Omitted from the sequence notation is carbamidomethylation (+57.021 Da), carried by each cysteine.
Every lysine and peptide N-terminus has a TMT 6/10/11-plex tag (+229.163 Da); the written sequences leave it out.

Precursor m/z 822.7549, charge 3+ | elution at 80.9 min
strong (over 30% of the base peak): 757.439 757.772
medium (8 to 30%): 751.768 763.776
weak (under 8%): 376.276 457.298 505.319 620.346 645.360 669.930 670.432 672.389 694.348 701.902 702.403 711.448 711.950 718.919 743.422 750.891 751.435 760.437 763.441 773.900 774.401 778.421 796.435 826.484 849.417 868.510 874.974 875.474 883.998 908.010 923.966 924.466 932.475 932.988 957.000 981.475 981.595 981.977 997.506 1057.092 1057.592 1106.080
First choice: NISQIT[+79.9663]IKT[+79.9663]NDDEK - 0.80; else NIS[+79.9663]QITIKT[+79.9663]NDDEK - 0.15
Protein: CCAAT-box DNA binding protein subunit B (PF3D7_0618000, C6KT20)
Organism: Plasmodium falciparum
Neutral mass: 2465.243 Da
Ion assignments, assuming the first: 376.276 (y1), 457.298 (b2), 505.319 (y2), 620.346 (y3), 645.360 (y7-98(2+)), 669.930 (b8-98(2+)), 670.432 (b8-98(2+) isotope), 672.389 (b4), 694.348 (y7(2+)), 701.902 (y8-98(2+)), 702.403 (y8-98(2+) isotope), 718.919 (b8(2+)), 750.891 (y8(2+)), 760.437 (b9-98(2+)), 849.417 (y5), 868.510 (b6-98), 874.974 (b11-98(2+)), 875.474 (b11-98(2+) isotope), 923.966 (b11(2+)), 924.466 (b11(2+) isotope), 981.475 (b12(2+)), 981.595 (b7-98), 981.977 (b12(2+) isotope)

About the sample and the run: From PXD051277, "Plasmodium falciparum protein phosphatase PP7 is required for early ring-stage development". Organism of origin: Plasmodium falciparum 3D7. Sample conditions: strain: 3D7 DiCre PP7-HA:loxP; material: schizonts (saponin-lysed parasite pellet); medium: RPMI 1640 with Albumax II in human erythrocytes; extract: SMOAC phosphopeptide enrichment, basic reversed-phase fractionation; tmt channels: vehicle (DMSO) vs rapamycin-induced PP7 disruption, 5 each; fraction: fraction 4. The digest was prepared with trypsin. MS instrument: Orbitrap Eclipse | fragmentation: CID.